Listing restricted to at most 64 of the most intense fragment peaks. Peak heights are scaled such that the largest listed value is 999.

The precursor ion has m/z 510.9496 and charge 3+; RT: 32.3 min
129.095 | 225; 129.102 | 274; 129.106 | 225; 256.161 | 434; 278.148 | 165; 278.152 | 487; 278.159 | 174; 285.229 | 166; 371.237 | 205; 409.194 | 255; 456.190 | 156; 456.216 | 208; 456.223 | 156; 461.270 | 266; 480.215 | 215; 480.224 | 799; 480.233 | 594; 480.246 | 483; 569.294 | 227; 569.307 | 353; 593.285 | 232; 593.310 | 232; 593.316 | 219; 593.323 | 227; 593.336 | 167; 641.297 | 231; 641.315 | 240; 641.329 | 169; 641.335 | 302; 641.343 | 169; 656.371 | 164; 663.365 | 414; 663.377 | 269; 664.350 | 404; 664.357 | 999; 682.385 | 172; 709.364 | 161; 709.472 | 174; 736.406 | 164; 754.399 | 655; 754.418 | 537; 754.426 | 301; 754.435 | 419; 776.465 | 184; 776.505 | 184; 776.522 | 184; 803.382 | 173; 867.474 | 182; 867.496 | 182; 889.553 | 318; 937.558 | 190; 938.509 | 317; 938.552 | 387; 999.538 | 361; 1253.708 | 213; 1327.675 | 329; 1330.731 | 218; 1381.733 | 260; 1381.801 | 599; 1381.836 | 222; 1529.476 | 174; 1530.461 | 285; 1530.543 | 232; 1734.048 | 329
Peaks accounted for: 278.15 y2+, 409.19 y3+, 480.23 y4+, 593.32 y5+, 664.35 y6+, 641.33 b7+, 754.42 b8+, 867.50 b9+, 938.55 b10+, 1253.71 b13+, 1381.80 b14+, 1327.68 y13-H2O+, 664.36 y13-H2O++, 736.41 b8-H2O+, 461.27 b10-NH3++, 682.39 b14-H2O++, 456.22 int. PTEGA, 569.29 int. PTEGAL
Putative IDs:
* GKPTEGALIALAMKM (confidence 99%)
Modified residues: none | Calculated monoisotopic mass: 1529.8310 Da | Precursor mass error: -2.6 ppm | Bond coverage: 8 of 14 | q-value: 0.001 | Taxon: Homo sapiens | Neutral mass: 1529.827 Da | Order not shown by the fragments: G1-A7

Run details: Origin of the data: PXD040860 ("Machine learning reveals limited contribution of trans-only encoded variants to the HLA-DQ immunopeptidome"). Organism: Homo sapiens. Sample details: run type: fraction series; strain: IHW09013; material: HLA-homozygous B lymphoblastoid cells; medium: RPMI with 15% fetal bovine serum and sodium pyruvate; extract: HLA-DQ-bound peptides (SPVL3 antibody affinity eluate); fraction: RP-HPLC fraction 26. These peptides were analyzed without prior protease digestion. MS used: TripleTOF 5600.